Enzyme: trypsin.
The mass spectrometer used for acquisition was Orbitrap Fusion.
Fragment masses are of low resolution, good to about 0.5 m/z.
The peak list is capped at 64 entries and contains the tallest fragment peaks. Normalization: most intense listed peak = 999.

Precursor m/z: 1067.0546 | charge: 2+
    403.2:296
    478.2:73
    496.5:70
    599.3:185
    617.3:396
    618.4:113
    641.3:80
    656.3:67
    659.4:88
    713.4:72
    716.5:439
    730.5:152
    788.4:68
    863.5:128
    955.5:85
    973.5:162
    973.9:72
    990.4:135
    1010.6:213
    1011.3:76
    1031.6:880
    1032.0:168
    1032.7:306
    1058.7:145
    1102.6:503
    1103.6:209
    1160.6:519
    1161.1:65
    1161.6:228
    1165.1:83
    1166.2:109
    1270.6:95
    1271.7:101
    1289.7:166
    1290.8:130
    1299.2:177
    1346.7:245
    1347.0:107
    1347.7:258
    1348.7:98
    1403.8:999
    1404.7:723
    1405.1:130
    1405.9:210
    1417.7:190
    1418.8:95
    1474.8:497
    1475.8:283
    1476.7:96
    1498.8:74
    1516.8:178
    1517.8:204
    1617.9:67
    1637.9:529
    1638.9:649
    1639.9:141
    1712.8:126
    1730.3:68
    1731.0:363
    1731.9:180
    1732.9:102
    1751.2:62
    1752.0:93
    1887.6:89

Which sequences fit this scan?
IPATIYAGGEEPAFVTLPMR
Est. probability: 0.99

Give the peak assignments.
y3+ 403.2, y5+ 617.3, y6+ 716.5, y7+ 863.5, y9+ 1031.6, y10+ 1160.6, y11+ 1289.7, y12+ 1346.7, y13+ 1403.8, y14+ 1474.8, y15+ 1637.9, y19++ 1010.6, b5+ 496.5, b6+ 659.4, b7+ 730.5, b10+ 973.5, b11+ 1102.6, b13+ 1270.6, b14+ 1417.7, b15+ 1516.8, b16+ 1617.9, b17+ 1731.0, y5-H2O+ 599.3, y11-H2O+ 1271.7, b5-H2O+ 478.2, b6-H2O+ 641.3, b7-NH3+ 713.4, b10-H2O+ 955.5, b15-H2O+ 1498.8, y5+ 13C 618.4, b11+ 13C 1103.6, y11+ 13C 1290.8, y13+ 13C 1404.7, b14+ 13C 1418.8, y14+ 13C 1475.8, b15+ 13C 1517.8, y15+ 13C 1638.9, b17+ 13C 1731.9

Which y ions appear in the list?
y3, y5, y6, y7, y9, y10, y11, y12, y13, y14, y15 and y19.